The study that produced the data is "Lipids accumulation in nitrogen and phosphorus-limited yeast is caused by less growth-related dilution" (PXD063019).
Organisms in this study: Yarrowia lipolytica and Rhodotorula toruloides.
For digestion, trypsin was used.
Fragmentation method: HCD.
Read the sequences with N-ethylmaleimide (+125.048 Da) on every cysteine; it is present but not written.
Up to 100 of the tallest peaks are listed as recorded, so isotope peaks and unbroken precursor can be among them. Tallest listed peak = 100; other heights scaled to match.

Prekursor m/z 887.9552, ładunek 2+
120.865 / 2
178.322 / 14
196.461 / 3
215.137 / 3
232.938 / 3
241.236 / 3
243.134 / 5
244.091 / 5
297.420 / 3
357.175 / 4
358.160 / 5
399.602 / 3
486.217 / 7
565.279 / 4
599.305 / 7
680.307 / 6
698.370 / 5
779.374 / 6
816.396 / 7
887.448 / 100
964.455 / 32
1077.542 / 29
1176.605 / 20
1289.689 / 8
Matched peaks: y9+ (964.46), y10+ (1077.54), y11+ (1176.61), y12+ (1289.69), b4+ (486.22), b5+ (599.31), y6+ (680.31), y7+ (779.37), internal DQ (244.09), b2+ (243.13), b3+ (358.16), b6+ (698.37), y5+ (565.28), internal DQL (357.18), a2+ (215.14)
Leading candidate: LEDQLVLGQVDTTDTK (tentative, 50%) / LEDQIVLGQVDTTDTK (tentative, 50%)
Mass alone cannot separate the I and L versions.
Precursor neutral mass: 1773.896 Da